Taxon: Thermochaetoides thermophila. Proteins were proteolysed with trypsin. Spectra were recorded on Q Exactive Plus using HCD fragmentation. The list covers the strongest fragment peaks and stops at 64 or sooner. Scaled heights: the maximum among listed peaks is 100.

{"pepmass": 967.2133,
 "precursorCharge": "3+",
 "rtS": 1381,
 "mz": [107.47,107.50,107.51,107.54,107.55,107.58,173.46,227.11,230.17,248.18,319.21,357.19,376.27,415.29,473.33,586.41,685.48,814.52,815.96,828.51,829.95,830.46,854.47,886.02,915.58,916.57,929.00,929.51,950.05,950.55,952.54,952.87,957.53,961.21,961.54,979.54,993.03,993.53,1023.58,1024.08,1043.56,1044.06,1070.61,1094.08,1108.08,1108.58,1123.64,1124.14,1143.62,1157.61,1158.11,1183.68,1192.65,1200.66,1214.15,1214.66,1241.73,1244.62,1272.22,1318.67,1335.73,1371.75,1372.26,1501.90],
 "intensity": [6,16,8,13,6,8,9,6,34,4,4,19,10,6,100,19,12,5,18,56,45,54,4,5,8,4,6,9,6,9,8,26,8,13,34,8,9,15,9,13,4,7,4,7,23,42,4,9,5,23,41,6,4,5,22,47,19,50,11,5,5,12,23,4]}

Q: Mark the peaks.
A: y1 +K(+229.16) = 376.27, y2 +P = 473.33, y3 +L = 586.41, y4 +V = 685.48, y5 +E = 814.52, y10 = 1241.73, y12++ +GK(+229.16) = 828.51, y13++ +D = 886.02, y15++ +GA = 950.05, y16++ +F = 1023.58, y18++ +TV = 1123.64, y21++ +PTV = 1272.22, b3 +(+42.01)-ASR = 357.19, b8 = 854.47, b12 = 1244.62, b14++ +GK(+229.16) = 829.95, b16++ +PT = 929.00, b18++ +GA = 993.03, b19++ +T = 1043.56, b20++ +E = 1108.08, b21++ +V = 1157.61, b22++ +L = 1214.15, prec-H2O+++ = 961.21, prec-NH3+++ = 961.54, int(GK(+229.16)) = 415.29, intact tag = 230.17, b14++ isotope = 830.46, b16++ isotope = 929.51, y15++ isotope = 950.55, b18++ isotope = 993.53, y16++ isotope = 1024.08, b19++ isotope = 1044.06, b20++ isotope = 1108.58, y18++ isotope = 1124.14, b21++ isotope = 1158.11, b22++ isotope = 1214.66

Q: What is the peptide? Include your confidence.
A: (+42.01)-ASRPTVTVFGADGK(+229.16)PTGATEVLPK(+229.16)
Confidence: firm, 99%

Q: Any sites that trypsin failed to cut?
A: The peptide contains none.

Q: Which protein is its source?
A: 60S ribosomal protein L4-like protein (CTHT_0061540, G0SFC3, Chaetomium thermophilum), residues 2 to 25.